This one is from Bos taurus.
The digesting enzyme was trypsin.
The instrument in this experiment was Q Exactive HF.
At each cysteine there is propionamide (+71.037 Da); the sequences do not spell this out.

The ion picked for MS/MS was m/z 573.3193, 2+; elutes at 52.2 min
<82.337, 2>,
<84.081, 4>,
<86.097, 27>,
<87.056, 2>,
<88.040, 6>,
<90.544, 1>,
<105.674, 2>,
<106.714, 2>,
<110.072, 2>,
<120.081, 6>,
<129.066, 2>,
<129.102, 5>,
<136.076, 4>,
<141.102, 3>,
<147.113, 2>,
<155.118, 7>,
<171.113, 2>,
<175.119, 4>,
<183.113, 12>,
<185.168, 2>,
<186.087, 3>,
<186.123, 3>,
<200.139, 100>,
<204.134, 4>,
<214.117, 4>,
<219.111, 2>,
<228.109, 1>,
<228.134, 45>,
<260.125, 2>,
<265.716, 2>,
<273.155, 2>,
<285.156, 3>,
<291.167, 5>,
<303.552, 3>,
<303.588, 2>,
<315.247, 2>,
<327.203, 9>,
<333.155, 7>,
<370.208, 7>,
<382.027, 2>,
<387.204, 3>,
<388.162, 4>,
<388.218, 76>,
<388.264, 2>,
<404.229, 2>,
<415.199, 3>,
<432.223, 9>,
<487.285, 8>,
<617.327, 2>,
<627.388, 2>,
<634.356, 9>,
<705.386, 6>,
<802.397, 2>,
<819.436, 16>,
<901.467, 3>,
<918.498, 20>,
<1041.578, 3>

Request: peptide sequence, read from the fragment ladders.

The neutral mass is 1144.624 Da for the 2+ precursor at m/z 573.3193.

Reading from the C-terminal end, the y series starts at water plus a proton (19.018):
y1 147.113: +128.095 = K
y2 204.134: +57.021 = G
y3 291.167: +87.033 = S
y4 388.218: +97.051 = P
y5 487.285: +99.067 = V
y6 634.356: +147.071 = F
y7 705.386: +71.030 = A
y8 819.436: +114.050 = N
y9 918.498: +99.062 = V
From the last y ion to the whole peptide (MH+): 227.13 = perhaps A + R, or L/I + N, or Q + V (order unknown)

b series, N-terminal residue first, counted from a proton (1.007):
b2 228.134: +227.127 = perhaps A + R, or L/I + N, or Q + V (order unknown)
b3 327.203: +99.069 = V

What the steps support is (227.127 Da)VNAFVPSGK; they leave the rest open.

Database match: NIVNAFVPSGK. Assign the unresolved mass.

NI weighs 227.127, for the gap of 227.127.
Calculated mass 1144.624 Da; observed 1144.624 Da.

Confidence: firm, 99%
Explained peaks:
84.081: imm(K-NH3)
86.097: imm(L/I)
87.056: a1
120.081: imm(F)
129.102: y1-H2O
147.113: y1
186.087: NA internal
186.123: y2-H2O
200.139: a2
204.134: y2
214.117: VN internal
219.111: AF internal
228.134: b2
273.155: y3-H2O
285.156: VNA internal
291.167: y3
327.203: b3
333.155: NAF internal
370.208: y4-H2O
388.218: y4
432.223: VNAF internal
487.285: y5
617.327: y6-NH3
634.356: y6
705.386: y7
819.436: y8
918.498: y9